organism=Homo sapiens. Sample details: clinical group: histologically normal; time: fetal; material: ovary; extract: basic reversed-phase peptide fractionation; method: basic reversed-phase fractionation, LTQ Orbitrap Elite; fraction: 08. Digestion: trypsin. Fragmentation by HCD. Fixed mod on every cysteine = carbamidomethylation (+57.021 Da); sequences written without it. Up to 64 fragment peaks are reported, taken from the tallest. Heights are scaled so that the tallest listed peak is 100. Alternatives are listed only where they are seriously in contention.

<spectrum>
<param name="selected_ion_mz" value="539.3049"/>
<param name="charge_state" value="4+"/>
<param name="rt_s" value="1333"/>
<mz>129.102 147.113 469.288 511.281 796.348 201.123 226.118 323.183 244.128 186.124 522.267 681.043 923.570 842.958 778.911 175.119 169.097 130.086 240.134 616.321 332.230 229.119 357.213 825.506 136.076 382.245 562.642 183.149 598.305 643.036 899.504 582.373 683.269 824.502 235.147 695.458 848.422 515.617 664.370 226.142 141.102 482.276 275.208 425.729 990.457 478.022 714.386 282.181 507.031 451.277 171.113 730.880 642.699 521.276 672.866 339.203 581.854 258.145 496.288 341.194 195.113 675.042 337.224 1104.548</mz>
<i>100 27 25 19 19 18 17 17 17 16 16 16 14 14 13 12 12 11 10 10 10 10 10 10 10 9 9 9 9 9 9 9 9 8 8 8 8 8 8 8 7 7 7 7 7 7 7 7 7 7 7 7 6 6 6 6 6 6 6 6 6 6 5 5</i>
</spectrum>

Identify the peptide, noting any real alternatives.
LDKIKECSEKVELIHGKK
Probability: 99%

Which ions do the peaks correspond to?
| m/z | ion |
|---|---|
| 129.102 | y1-H2O |
| 147.113 | y1 |
| 469.288 | y4 |
| 201.123 | a2 |
| 323.183 | internal HGK |
| 681.043 | y17+++ |
| 923.570 | y8 |
| 842.958 | y14++ |
| 778.911 | y13++ |
| 130.086 | y1-NH3 |
| 616.321 | b10++ |
| 332.230 | y3 |
| 229.119 | b2 |
| 357.213 | b3 |
| 562.642 | b14+++ |
| 643.036 | y16+++ isotope |
| 899.504 | y15++ |
| 582.373 | y5 |
| 824.502 | y7 |
| 235.147 | y4++ |
| 695.458 | y6 |
| 482.276 | y16++++ |
| 275.208 | y2 |
| 714.386 | y12++ |
| 451.277 | y4-H2O |
| 642.699 | y16+++ |
| 339.203 | b3-H2O |
| 581.854 | y10-H2O++ |